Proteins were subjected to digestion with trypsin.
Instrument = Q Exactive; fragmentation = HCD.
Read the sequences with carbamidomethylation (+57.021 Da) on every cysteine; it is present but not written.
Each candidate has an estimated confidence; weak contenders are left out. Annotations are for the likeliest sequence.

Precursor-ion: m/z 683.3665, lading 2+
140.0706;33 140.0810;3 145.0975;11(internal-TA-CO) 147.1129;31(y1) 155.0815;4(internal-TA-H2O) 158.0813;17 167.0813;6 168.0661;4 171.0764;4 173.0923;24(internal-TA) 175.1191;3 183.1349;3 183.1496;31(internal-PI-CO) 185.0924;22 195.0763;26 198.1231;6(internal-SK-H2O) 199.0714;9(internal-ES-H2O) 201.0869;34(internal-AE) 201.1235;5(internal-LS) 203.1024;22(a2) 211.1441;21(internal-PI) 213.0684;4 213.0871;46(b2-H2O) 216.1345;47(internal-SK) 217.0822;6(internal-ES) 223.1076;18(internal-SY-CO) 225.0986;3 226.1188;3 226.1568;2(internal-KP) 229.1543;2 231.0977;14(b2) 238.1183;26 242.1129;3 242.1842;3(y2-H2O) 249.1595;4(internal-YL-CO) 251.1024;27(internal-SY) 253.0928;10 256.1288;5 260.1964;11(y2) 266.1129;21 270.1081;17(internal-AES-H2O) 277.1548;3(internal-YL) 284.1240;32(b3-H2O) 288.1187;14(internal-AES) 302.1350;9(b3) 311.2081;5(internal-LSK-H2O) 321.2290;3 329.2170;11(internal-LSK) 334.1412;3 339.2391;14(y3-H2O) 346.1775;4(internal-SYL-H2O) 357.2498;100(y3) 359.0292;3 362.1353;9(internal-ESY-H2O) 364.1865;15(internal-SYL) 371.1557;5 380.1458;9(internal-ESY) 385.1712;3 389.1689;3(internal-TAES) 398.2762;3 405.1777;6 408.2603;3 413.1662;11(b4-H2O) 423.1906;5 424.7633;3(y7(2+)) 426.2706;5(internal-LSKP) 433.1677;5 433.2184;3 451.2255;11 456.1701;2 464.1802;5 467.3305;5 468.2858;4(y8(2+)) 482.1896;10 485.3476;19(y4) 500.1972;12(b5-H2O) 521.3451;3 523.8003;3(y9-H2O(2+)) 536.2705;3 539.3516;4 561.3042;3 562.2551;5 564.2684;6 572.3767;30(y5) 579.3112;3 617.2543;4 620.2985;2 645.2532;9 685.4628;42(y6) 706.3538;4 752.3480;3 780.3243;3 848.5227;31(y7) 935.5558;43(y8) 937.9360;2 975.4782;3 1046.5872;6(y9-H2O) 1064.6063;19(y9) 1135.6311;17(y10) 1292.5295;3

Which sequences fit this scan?
ETAESYLSKPIK (high, 99%)

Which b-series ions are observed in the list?
b2 and b3.

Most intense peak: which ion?
mz=357.2498; ion=y3; description=the last 3 residues (PIK), charge 1+

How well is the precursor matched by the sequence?
m/z calculated: 683.3666. Resulting error: -0.2 ppm.